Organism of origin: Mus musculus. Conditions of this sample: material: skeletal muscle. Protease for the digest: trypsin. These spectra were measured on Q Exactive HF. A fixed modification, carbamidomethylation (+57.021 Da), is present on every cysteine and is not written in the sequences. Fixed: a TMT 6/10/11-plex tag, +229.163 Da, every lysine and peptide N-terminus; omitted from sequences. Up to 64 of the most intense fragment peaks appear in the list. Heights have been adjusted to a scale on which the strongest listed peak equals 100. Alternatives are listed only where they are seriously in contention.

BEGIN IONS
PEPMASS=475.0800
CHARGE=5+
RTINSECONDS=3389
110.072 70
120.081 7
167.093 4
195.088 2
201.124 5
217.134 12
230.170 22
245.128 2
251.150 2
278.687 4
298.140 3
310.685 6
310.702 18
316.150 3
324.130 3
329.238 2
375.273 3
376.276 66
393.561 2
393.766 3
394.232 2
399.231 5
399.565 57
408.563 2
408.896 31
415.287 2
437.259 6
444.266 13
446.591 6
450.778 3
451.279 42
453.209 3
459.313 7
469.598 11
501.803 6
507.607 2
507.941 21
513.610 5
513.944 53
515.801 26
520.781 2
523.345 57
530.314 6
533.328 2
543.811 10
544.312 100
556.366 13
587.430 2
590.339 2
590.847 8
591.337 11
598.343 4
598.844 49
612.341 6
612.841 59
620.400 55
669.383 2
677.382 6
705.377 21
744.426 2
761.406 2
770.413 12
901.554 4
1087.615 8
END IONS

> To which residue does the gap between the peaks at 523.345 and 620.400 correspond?
Measured gap 97.055 versus residue mass 97.053: a match to proline (P).

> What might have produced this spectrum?
1) KAQDEGHLSDIVPFK (99%)

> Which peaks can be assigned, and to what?
110.072 -> H immonium, 120.081 -> F immonium, 167.093 -> internal-GH-28, 195.088 -> internal-GH, 201.124 -> internal-LS, 217.134 -> internal-PF-28, 230.170 -> tag ion, 245.128 -> internal-PF, 251.150 -> internal-HL, 298.140 -> internal-LSD-18, 310.702 -> y3(2+), 316.150 -> internal-LSD, 324.130 -> internal-EGH, 376.276 -> y1, 393.766 -> b3(2+), 408.896 -> b7(3+), 446.591 -> b8(3+), 451.279 -> b4(2+), 453.209 -> internal-HLSD, 513.944 -> b10(3+), 515.801 -> b5(2+), 523.345 -> y2, 544.312 -> b6(2+), 587.430 -> b1, 612.841 -> b7(2+), 620.400 -> y3, 669.383 -> b8(2+), 761.406 -> b10-18(2+), 770.413 -> b10(2+), 901.554 -> b4, 1087.615 -> b6

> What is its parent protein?
Trifunctional enzyme subunit beta, mitochondrial (Hadhb, Q99JY0), residues 255 to 269.

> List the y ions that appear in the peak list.
y1, y2 and y3.

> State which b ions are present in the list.
b1, b3, b4, b5, b6, b7, b8 and b10.

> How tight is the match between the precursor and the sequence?
The computed m/z is 475.0776; the error is therefore +5.1 ppm.